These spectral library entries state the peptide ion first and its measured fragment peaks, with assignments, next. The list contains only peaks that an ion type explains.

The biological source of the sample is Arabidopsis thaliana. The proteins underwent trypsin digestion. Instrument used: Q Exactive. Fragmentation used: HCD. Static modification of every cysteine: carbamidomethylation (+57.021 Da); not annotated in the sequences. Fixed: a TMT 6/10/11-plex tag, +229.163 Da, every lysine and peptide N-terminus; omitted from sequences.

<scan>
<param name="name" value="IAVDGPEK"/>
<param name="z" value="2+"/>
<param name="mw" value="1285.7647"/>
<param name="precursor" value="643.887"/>
<peaks>
  <Peak mass="230.169" intensity="1.00" annotation="whole tag"/>
  <Peak mass="315.257" intensity="0.25" annotation="a1"/>
  <Peak mass="343.253" intensity="0.39" annotation="b1"/>
  <Peak mass="376.274" intensity="0.22" annotation="y1"/>
  <Peak mass="386.294" intensity="0.04" annotation="a2"/>
  <Peak mass="414.289" intensity="0.33" annotation="b2"/>
  <Peak mass="513.359" intensity="0.13" annotation="b3"/>
  <Peak mass="602.372" intensity="0.08" annotation="y3"/>
  <Peak mass="628.384" intensity="0.42" annotation="b4"/>
  <Peak mass="634.876" intensity="0.04" annotation="parent-H2O^2"/>
  <Peak mass="659.388" intensity="0.79" annotation="y4"/>
  <Peak mass="685.409" intensity="0.09" annotation="b5"/>
  <Peak mass="774.416" intensity="0.27" annotation="y5"/>
  <Peak mass="873.488" intensity="0.09" annotation="y6"/>
  <Peak mass="883.500" intensity="0.04" annotation="a7"/>
  <Peak mass="911.506" intensity="0.05" annotation="b7"/>
  <Peak mass="944.531" intensity="0.18" annotation="y7"/>
</peaks>
</scan>
Probability: 99%

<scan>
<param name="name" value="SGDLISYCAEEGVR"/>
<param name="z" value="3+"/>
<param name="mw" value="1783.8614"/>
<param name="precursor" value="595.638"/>
<peaks>
  <Peak mass="133.045" intensity="0.17" annotation="imm C(cam)"/>
  <Peak mass="136.078" intensity="0.87" annotation="imm Y"/>
  <Peak mass="158.096" intensity="0.06" annotation="y1-NH3"/>
  <Peak mass="175.121" intensity="0.26" annotation="y1"/>
  <Peak mass="230.173" intensity="0.29" annotation="whole tag"/>
  <Peak mass="331.216" intensity="0.17" annotation="y3"/>
  <Peak mass="460.259" intensity="0.19" annotation="y4"/>
  <Peak mass="489.258" intensity="1.00" annotation="b3"/>
  <Peak mass="574.346" intensity="0.11" annotation="a4"/>
  <Peak mass="589.308" intensity="0.15" annotation="y5"/>
  <Peak mass="602.343" intensity="0.73" annotation="b4"/>
  <Peak mass="660.343" intensity="0.24" annotation="y6"/>
  <Peak mass="687.432" intensity="0.07" annotation="a5"/>
  <Peak mass="715.433" intensity="0.20" annotation="b5"/>
  <Peak mass="784.453" intensity="0.17" annotation="b6-H2O"/>
  <Peak mass="802.463" intensity="0.08" annotation="b6"/>
  <Peak mass="820.369" intensity="0.24" annotation="y7"/>
  <Peak mass="983.453" intensity="0.06" annotation="y8"/>
  <Peak mass="1070.492" intensity="0.08" annotation="y9"/>
</peaks>
</scan>
Probability: 99%

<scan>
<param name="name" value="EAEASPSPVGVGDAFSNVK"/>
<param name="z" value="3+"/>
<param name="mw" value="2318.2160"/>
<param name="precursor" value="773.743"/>
<peaks>
  <Peak mass="120.080" intensity="0.29" annotation="imm F"/>
  <Peak mass="157.096" intensity="0.13" annotation="VG internal"/>
  <Peak mass="167.080" intensity="0.12" annotation="SP-H2O internal"/>
  <Peak mass="169.133" intensity="0.34" annotation="PV-CO internal"/>
  <Peak mass="185.091" intensity="0.09" annotation="SP internal"/>
  <Peak mass="197.127" intensity="0.17" annotation="PV internal"/>
  <Peak mass="230.169" intensity="0.73" annotation="whole tag"/>
  <Peak mass="244.092" intensity="0.06" annotation="GDA internal"/>
  <Peak mass="254.148" intensity="0.28" annotation="PVG internal"/>
  <Peak mass="331.215" intensity="0.14" annotation="a1"/>
  <Peak mass="353.217" intensity="0.07" annotation="PVGV internal"/>
  <Peak mass="359.213" intensity="0.07" annotation="b1"/>
  <Peak mass="376.274" intensity="0.84" annotation="y1"/>
  <Peak mass="430.248" intensity="0.07" annotation="b2"/>
  <Peak mass="475.342" intensity="0.30" annotation="y2"/>
  <Peak mass="525.264" intensity="0.10" annotation="PVGVGD internal"/>
  <Peak mass="559.290" intensity="0.28" annotation="b3"/>
  <Peak mass="589.385" intensity="0.28" annotation="y3"/>
  <Peak mass="630.326" intensity="0.42" annotation="b4"/>
  <Peak mass="676.417" intensity="0.63" annotation="y4"/>
  <Peak mass="689.361" intensity="0.11" annotation="a5"/>
  <Peak mass="699.348" intensity="0.28" annotation="b5-H2O"/>
  <Peak mass="717.360" intensity="1.00" annotation="b5"/>
  <Peak mass="823.484" intensity="0.39" annotation="y5"/>
  <Peak mass="873.448" intensity="0.16" annotation="a7"/>
  <Peak mass="883.431" intensity="0.37" annotation="b7-H2O"/>
  <Peak mass="894.522" intensity="0.17" annotation="y6"/>
  <Peak mass="901.443" intensity="0.86" annotation="b7"/>
  <Peak mass="1009.548" intensity="0.11" annotation="y7"/>
  <Peak mass="1066.568" intensity="0.32" annotation="y8"/>
  <Peak mass="1069.571" intensity="0.08" annotation="a9"/>
  <Peak mass="1097.564" intensity="0.16" annotation="b9"/>
  <Peak mass="1154.587" intensity="0.15" annotation="b10"/>
  <Peak mass="1222.658" intensity="0.11" annotation="y10"/>
</peaks>
</scan>
Probability: 99%

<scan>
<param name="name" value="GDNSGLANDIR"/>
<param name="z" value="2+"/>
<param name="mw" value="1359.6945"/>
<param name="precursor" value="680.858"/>
<peaks>
  <Peak mass="112.087" intensity="0.05" annotation="imm R-NH3"/>
  <Peak mass="158.094" intensity="0.08" annotation="y1-NH3"/>
  <Peak mass="175.120" intensity="0.34" annotation="y1"/>
  <Peak mass="186.087" intensity="0.03" annotation="AN internal"/>
  <Peak mass="230.171" intensity="0.29" annotation="whole tag"/>
  <Peak mass="271.177" intensity="0.06" annotation="y2-NH3"/>
  <Peak mass="288.204" intensity="1.00" annotation="y2"/>
  <Peak mass="402.220" intensity="0.16" annotation="b2"/>
  <Peak mass="516.260" intensity="0.04" annotation="b3"/>
  <Peak mass="603.296" intensity="0.06" annotation="b4"/>
  <Peak mass="660.314" intensity="0.15" annotation="b5"/>
  <Peak mass="661.327" intensity="0.04" annotation="b5 isotope"/>
  <Peak mass="745.411" intensity="0.06" annotation="a6"/>
  <Peak mass="773.402" intensity="0.12" annotation="b6"/>
  <Peak mass="844.446" intensity="0.07" annotation="b7"/>
  <Peak mass="958.483" intensity="0.05" annotation="b8"/>
  <Peak mass="959.493" intensity="0.16" annotation="y9"/>
  <Peak mass="1073.510" intensity="0.38" annotation="b9"/>
</peaks>
</scan>
Probability: 99%

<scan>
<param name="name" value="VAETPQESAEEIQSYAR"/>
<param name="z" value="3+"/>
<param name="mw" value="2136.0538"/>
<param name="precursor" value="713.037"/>
<peaks>
  <Peak mass="136.078" intensity="0.16" annotation="imm Y"/>
  <Peak mass="175.121" intensity="0.33" annotation="y1"/>
  <Peak mass="229.132" intensity="0.10" annotation="y2-NH3"/>
  <Peak mass="230.173" intensity="0.87" annotation="whole tag"/>
  <Peak mass="246.160" intensity="0.08" annotation="y2"/>
  <Peak mass="329.244" intensity="0.15" annotation="b1"/>
  <Peak mass="355.169" intensity="0.12" annotation="PQE internal"/>
  <Peak mass="400.284" intensity="0.11" annotation="b2"/>
  <Peak mass="496.258" intensity="0.18" annotation="y4"/>
  <Peak mass="529.324" intensity="0.43" annotation="b3"/>
  <Peak mass="602.377" intensity="0.19" annotation="a4"/>
  <Peak mass="612.370" intensity="0.10" annotation="b4-H2O"/>
  <Peak mass="624.322" intensity="0.20" annotation="y5"/>
  <Peak mass="630.378" intensity="1.00" annotation="b4"/>
  <Peak mass="737.408" intensity="0.25" annotation="y6"/>
  <Peak mass="866.449" intensity="0.19" annotation="y7"/>
  <Peak mass="995.498" intensity="0.16" annotation="y8"/>
  <Peak mass="1153.574" intensity="0.12" annotation="y10"/>
</peaks>
</scan>
Probability: 99%